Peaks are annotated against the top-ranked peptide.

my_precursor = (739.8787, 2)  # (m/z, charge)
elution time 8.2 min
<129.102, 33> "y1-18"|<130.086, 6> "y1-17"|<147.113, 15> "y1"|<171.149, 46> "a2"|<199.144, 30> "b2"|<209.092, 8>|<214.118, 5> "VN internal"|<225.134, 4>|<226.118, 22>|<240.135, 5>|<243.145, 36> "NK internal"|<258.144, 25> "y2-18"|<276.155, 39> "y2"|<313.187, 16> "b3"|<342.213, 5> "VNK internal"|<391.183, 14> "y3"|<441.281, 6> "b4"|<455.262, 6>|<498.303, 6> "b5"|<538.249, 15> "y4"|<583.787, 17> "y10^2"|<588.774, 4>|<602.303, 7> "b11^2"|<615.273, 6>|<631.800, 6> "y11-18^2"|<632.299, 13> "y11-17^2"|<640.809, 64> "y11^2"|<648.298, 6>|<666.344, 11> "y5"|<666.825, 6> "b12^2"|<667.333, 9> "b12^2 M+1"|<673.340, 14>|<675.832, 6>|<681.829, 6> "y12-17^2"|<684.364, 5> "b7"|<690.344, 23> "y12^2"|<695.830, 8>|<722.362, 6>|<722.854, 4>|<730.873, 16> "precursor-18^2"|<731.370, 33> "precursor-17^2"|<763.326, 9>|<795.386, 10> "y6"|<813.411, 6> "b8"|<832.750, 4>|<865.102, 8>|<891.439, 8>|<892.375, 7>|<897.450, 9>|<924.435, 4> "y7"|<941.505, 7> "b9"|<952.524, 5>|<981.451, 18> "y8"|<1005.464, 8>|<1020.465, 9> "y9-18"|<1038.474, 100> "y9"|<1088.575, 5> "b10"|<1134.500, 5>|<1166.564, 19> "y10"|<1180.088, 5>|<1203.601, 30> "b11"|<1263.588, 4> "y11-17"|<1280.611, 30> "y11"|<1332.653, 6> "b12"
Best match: VVNKGGEEKFDEK, confident
Modifications: none; Chemical formula: C64H103N17O23; Theoretical neutral mass: 1477.7413 Da; Intensity explained: 82%; Bonds covered: 12 of 12; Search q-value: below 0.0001; Protein match: Peptidyl-prolyl cis-trans isomerase (Amuc_1282, B2URM2); Measured neutral mass: 1477.743 Da; Order not fixed by the main ion series: none

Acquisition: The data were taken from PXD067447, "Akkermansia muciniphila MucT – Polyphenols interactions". Sample species: Akkermansia muciniphila ATCC BAA-835. The sample: strain: MucT (ATCC BAA-835); material: cells; medium: basal medium; treatment: vehicle control; time: 21 h. The protein sample was treated with trypsin for digestion. For these measurements the instrument was Orbitrap Exploris 480 and fragmentation was done by HCD.